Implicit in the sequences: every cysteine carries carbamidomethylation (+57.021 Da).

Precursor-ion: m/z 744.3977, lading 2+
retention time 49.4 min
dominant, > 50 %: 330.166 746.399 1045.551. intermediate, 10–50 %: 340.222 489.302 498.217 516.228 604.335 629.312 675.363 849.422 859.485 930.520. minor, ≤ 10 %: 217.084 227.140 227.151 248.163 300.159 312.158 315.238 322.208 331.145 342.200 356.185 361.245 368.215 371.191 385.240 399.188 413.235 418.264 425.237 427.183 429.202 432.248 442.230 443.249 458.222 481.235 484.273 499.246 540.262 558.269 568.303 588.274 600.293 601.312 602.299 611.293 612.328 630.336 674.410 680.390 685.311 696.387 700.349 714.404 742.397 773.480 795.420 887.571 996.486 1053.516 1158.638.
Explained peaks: b2 at 217.08, y2 at 248.16, b3-H2O at 312.16, b3 at 330.17, LID internal at 342.20, y3 at 361.25, DAIA internal at 371.19, LIDA internal at 413.24, y4 at 418.26, b4-H2O at 425.24, b4 at 443.25, y5 at 489.30, b5-H2O at 540.26, b5 at 558.27, y6 at 604.34, b6-H2O at 611.29, b6 at 629.31, y7 at 675.36, a7 at 714.40, b7 at 742.40, y8 at 746.40, b8-H2O at 795.42, y9 at 859.49, y10 at 930.52, y11 at 1045.55, y12 at 1158.64
Likeliest peptide: SELIDAIAADAGITK, 99%
Modifications: none
Monoisotopic mass: 1486.7879 Da
Precursor mass error: -4.7 ppm
Explained intensity: 71%
Precursor neutral mass: 1486.781 Da
Order not fixed by the main ion series: S1-E2, T14-K15

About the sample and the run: The specimen is from Flavobacterium sp. F52. Sample conditions: strain: DSM2064 (UW101); material: whole cells; medium: minimal A medium with glucose. Proteins were digested with trypsin. Spectrometer: Orbitrap Fusion.